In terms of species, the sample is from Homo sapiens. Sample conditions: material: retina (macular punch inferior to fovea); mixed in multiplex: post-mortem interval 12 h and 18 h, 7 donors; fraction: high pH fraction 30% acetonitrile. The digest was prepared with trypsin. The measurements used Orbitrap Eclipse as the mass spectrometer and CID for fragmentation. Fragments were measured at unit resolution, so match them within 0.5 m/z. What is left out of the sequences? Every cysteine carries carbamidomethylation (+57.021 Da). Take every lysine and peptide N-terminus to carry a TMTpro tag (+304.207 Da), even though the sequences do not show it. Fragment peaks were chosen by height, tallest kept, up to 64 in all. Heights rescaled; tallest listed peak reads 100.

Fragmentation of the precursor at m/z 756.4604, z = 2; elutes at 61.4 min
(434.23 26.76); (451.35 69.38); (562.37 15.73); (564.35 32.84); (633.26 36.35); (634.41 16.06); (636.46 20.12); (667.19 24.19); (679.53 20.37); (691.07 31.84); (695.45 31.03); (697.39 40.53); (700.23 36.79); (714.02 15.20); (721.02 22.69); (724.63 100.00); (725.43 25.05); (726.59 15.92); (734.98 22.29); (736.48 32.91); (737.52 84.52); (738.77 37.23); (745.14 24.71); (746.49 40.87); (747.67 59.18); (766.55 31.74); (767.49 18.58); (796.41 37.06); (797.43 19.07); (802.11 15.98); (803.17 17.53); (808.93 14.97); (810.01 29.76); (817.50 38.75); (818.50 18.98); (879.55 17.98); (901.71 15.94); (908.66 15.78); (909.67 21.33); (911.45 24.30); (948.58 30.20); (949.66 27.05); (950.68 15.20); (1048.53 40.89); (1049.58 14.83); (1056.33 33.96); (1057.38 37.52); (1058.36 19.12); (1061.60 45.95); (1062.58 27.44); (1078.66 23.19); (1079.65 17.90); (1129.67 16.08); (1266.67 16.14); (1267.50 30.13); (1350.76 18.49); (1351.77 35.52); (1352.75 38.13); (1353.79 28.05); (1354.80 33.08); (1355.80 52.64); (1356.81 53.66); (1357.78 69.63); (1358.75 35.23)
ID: EQAIAMLK, probability 99%
Modifications: only the fixed ones
Precursor error: +1.6 ppm
Intensity explained: 30%
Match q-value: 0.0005
From protein: Tensin-3 (TNS3, Q68CZ2)
Residues: 1180-1187
Precursor neutral mass: 1510.906 Da
Residues whose order the peaks leave open: none
Marked peaks: 434.23 is b_1, 451.35 is y_1, 562.37 is b_2, 564.35 is y_2, 633.26 is b_3, 634.41 is b_3 13C, 695.45 is y_3, 746.49 is b_4, 747.67 is precursor-H2O 2+, 766.55 is y_4, 767.49 is y_4 13C, 817.50 is b_5, 818.50 is b_5 13C, 879.55 is y_5, 948.58 is b_6, 1061.60 is b_7, 1062.58 is b_7 13C, 1078.66 is y_7, 1079.65 is y_7 13C